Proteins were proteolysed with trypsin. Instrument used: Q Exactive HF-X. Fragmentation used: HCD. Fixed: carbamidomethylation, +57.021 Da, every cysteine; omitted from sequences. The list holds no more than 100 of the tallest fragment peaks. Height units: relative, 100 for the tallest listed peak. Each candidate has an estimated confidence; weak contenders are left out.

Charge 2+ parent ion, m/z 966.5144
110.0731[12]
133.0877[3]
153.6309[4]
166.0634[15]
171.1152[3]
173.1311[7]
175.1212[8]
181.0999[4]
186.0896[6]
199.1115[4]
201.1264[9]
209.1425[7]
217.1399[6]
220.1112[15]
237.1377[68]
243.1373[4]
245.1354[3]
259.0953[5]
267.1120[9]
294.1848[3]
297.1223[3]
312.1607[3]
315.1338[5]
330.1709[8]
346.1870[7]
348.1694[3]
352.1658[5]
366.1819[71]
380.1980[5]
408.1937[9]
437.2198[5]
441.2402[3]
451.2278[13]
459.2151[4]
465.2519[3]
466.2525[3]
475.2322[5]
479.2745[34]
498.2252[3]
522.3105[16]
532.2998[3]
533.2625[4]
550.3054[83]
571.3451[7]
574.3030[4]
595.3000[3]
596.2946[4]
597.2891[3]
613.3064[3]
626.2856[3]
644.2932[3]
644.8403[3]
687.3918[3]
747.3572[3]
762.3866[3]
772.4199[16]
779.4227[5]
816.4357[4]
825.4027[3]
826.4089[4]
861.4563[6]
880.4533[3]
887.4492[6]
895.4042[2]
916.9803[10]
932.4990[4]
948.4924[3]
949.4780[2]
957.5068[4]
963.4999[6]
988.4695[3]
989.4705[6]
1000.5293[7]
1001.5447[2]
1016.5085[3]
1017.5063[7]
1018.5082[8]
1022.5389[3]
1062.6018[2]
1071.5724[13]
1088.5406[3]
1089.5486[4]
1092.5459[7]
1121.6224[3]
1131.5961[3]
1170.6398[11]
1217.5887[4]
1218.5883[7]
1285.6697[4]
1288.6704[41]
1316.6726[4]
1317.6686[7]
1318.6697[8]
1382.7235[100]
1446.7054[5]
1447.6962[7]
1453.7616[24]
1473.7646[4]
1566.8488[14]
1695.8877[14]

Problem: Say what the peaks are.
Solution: {"y1 +R": 175.12, "y4 +PLW": 571.35, "y6 +SN": 772.42, "y7 +D": 887.45, "y8 +I": 1000.53, "y9 +A": 1071.57, "y10 +V": 1170.64, "y11 +D": 1285.67, "y12 +P": 1382.72, "y13 +A": 1453.76, "y14 +L": 1566.85, "y15 +E": 1695.89, "y16(2+) +H": 916.98, "b2 +VH": 237.14, "b3 +E": 366.18, "b5 +LA": 550.31, "b7 +PD": 762.39, "b8 +V": 861.46, "b9 +A": 932.50, "b3-H2O": 348.17, "b5-H2O": 532.30, "a2": 209.14, "a5": 522.31, "precursor-H2O(2+)": 957.51, "int(VA)": 171.12, "int(EL)": 243.14, "int(HE)": 267.11, "int(PDV)": 312.16, "int(HEL)": 380.20, "immonium H": 110.07}

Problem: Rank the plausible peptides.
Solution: VHELAPDVAIDSNPLWR (prob. 99%)

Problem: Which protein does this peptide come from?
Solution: NAD(P)H:quinone oxidoreductase (wrbA, A0A2R8A1T9, Carnobacterium divergens), residues 40 to 56.

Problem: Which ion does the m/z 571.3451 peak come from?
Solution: The signal at m/z 571.3451 corresponds to y4, namely the last 4 residues (PLWR), charge 1+.